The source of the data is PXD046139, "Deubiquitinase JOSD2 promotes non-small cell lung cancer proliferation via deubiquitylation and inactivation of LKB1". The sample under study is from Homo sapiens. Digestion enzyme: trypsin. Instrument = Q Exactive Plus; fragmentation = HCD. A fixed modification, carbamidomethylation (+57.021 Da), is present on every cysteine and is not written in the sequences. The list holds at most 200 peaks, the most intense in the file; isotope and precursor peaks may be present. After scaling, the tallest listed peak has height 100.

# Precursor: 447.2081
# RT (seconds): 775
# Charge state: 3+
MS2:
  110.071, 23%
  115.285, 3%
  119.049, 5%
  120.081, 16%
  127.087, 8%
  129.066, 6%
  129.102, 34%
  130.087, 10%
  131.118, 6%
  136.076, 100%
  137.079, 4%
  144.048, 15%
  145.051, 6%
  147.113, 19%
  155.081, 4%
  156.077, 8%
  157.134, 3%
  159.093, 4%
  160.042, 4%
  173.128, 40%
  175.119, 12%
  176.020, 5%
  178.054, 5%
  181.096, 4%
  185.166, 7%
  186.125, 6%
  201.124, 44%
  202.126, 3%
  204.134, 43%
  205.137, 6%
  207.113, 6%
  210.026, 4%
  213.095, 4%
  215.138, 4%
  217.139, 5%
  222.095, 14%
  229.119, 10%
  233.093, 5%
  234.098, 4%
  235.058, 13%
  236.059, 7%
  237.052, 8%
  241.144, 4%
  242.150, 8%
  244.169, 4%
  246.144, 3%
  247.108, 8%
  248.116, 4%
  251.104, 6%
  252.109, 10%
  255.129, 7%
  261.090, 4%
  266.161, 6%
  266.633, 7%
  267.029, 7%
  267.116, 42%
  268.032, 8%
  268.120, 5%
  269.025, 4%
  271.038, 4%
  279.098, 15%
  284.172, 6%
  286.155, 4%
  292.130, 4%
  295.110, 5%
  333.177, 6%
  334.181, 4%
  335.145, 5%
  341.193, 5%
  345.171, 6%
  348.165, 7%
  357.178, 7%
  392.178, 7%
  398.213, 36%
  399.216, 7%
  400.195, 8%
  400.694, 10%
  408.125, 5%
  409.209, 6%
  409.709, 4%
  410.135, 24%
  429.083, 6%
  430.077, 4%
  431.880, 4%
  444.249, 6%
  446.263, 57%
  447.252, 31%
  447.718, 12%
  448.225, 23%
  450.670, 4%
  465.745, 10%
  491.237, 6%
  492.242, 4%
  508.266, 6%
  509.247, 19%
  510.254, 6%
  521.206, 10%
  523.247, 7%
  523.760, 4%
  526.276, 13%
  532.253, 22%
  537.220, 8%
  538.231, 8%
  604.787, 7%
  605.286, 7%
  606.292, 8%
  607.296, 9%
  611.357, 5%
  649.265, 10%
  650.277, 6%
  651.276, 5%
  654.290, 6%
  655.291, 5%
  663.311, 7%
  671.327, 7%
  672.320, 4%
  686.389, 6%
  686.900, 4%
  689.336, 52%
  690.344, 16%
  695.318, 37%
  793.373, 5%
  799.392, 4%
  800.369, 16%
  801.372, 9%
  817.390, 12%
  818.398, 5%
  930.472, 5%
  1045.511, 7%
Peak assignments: y1 (147.113), y2 (284.172), y3 (341.193), y4 (398.213), y5 (526.276), y6 (689.336), y6(2+) (345.171), y7 (817.390), y7(2+) (409.209), y8 (930.472), y8(2+) (465.745), y9 (1045.511), y9(2+) (523.247), y10(2+) (604.787), b2 (295.110), b3 (410.135), y1-18 (129.102), y1-17 (130.087), y2-18 (266.161), y5-17 (509.247), y5-17(2+) (255.129), y6-17 (672.320), y7-17 (800.369), y7-17(2+) (400.694), a2 (267.116), internal GGH (252.109), internal DLQ (357.178), internal YDL (392.178), immonium H (110.071), immonium Y (136.076), immonium Y isotope (137.079), a2 isotope (268.120), y4 isotope (399.216), y7(2+) isotope (409.709), y5-17 isotope (510.254), y10(2+) isotope (605.286), y6 isotope (690.344), y7-17 isotope (801.372), y7 isotope (818.398)
Match: MYDLQYQGGHK
Confidence: 99%
Modified residues: none | Calculated mass: 1338.6027 Da | Mass error: -0.1 ppm | Bond coverage: 10 of 10 | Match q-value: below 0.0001 | From protein: E3 SUMO-protein ligase CBX4 (CBX4, O00257) | Residues whose order the peaks leave open: none